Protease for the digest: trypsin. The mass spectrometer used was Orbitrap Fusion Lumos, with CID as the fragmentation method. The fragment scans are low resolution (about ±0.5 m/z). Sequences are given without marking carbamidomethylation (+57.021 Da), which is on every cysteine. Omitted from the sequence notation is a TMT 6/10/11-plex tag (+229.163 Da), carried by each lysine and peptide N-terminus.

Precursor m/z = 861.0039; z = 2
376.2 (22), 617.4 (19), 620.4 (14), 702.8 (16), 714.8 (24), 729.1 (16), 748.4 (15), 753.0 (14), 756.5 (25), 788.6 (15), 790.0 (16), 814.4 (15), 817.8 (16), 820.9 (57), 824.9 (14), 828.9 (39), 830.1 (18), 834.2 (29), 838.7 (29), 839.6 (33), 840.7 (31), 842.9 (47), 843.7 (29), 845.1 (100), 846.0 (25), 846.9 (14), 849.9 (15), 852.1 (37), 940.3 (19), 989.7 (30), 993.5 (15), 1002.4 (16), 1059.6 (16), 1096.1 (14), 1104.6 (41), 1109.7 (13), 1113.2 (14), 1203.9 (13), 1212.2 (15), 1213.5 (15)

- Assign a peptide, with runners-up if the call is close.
  1. NYLQQLDQLK (prob. 0.95)

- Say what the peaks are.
  376.2 y1
617.4 y3
620.4 b3
748.4 b4
989.7 b6
1104.6 b7
852.1 precursor-H2O++

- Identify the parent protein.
  Golgb1 protein (Golgb1, B2RWW2), residues 1825 to 1834.